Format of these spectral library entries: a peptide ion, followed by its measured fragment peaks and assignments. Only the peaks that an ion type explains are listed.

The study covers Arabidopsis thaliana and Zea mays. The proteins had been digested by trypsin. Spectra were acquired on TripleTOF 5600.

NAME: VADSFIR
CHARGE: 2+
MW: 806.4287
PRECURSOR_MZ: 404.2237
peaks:
{143.121, 18}(a2) {286.138, 7}(b3) {435.265, 14}(y3) {522.320, 41}(y4) {637.325, 100}(y5) {708.378, 61}(y6)
Probability correct: 0.98

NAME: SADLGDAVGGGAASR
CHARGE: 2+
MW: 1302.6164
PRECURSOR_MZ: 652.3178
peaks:
{159.082, 6}(b2) {201.128, 6}(int. DL-CO) {229.120, 6}(int. DL) {262.161, 4}(y2) {274.105, 38}(b3) {286.146, 5}(int. DLG) {426.214, 4}(b5-H2O) {518.265, 8}(y6)
{541.216, 4}(b6-H2O) {557.293, 4}(y7-H2O) {559.245, 4}(b6) {575.287, 100}(y7) {612.267, 13}(b7-H2O) {630.278, 10}(b7) {674.362, 44}(y8) {729.346, 4}(b8)
{745.390, 21}(y9) {860.431, 10}(y10) {899.450, 5}(y11-H2O) {917.429, 30}(y11) {1030.516, 4}(y12) {1145.561, 9}(y13)
Probability correct: 0.99

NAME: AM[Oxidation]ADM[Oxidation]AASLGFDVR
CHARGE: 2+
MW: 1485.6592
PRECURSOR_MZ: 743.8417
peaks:
{175.122, 20}(y1) {219.083, 22}(b2) {274.192, 100}(y2) {334.115, 20}(int. M[Oxidation]AD) {405.148, 20}(b4) {559.223, 20}(b6-CH4SO) {593.313, 47}(y5) {706.403, 28}(y6)
{775.420, 15}(y7-H2O) {793.416, 40}(y7) {935.504, 20}(y9) {1082.543, 27}(y10) {1197.574, 45}(y11) {1268.593, 29}(y12)
Probability correct: 0.99

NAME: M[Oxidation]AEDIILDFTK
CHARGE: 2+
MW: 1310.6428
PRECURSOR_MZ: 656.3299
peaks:
{191.088, 50}(a2) {219.087, 34}(b2) {342.207, 34}(int. DII) {348.134, 29}(b3) {358.165, 21}(int. EDI) {395.237, 35}(y3) {463.137, 29}(b4) {510.257, 45}(y4)
{512.235, 20}(b5-CH4SO) {558.229, 19}(b5-H2O) {623.328, 45}(y5) {624.337, 45}(p-CH4SO^2) {736.423, 100}(y6) {849.529, 35}(y7) {964.522, 35}(y8) {1093.573, 60}(y9)
{1164.571, 31}(y10)
Probability correct: 0.99

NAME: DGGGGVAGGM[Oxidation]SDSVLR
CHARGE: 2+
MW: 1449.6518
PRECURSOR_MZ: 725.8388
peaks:
{230.082, 12}(b3) {269.089, 12}(b4-H2O) {288.208, 12}(y2) {326.111, 29}(b5-H2O) {344.128, 28}(b5) {415.204, 38}(a6) {425.185, 30}(b6-H2O) {443.195, 25}(b6)
{474.311, 22}(y4) {553.249, 12}(b8-H2O) {676.372, 18}(y6) {873.460, 35}(y9-CH4SO) {880.433, 19}(y8) {937.438, 100}(y9) {944.504, 44}(y10-CH4SO) {1008.476, 66}(y10)
{1450.692, 22}(p)
Probability correct: 0.99